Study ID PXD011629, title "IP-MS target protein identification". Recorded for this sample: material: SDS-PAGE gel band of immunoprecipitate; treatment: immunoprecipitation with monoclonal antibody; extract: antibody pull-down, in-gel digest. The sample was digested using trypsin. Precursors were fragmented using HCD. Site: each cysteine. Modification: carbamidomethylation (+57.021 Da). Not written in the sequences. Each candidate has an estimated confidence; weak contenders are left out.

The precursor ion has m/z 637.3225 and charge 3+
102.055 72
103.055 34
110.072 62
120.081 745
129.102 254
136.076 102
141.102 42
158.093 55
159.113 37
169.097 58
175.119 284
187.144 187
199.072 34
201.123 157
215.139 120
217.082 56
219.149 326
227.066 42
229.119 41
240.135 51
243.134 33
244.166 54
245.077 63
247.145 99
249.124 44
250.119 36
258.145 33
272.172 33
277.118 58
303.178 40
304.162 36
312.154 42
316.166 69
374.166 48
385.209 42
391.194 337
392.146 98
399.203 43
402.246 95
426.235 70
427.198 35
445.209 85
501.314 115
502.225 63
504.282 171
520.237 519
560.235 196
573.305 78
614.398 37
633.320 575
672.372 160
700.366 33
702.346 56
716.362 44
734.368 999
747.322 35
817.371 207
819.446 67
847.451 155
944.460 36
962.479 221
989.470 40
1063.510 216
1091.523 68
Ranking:
- FVKEPAFEDITLESER (99%)
Modifications: none | Calculated monoisotopic mass: 1908.9469 Da | Residues whose order the peaks leave open: F1-V2, K3-E4, P5-A6
Marked peaks:
  175.119 y1
  304.162 y2
  391.194 y3
  520.237 y4
  633.320 y5
  734.368 y6
  847.451 y7
  962.479 y8
  1091.523 y9
  247.145 b2
  504.282 b4
  672.372 b6
  819.446 b7
  1063.510 b9
  158.093 y1-NH3
  374.166 y3-NH3
  502.225 y4-H2O
  716.362 y6-H2O
  219.149 a2
  141.102 int(PA-CO)
  169.097 int(PA)
  187.144 int(IT-CO)
  199.072 int(ES-H2O)
  201.123 int(DI-CO)
  215.139 int(IT)
  217.082 int(ES)
  227.066 int(ED-H2O)
  229.119 int(DI)
  240.135 int(KE-H2O)
  243.134 int(LE)
  245.077 int(ED)
  249.124 int(FE-CO)
  258.145 int(KE)
  277.118 int(FE)
  316.166 int(PAF)
  392.146 int(FED)
  426.235 int(KEPA)
  445.209 int(EPAF)
  560.235 int(PAFED)
  102.055 immonium E
  120.081 immonium F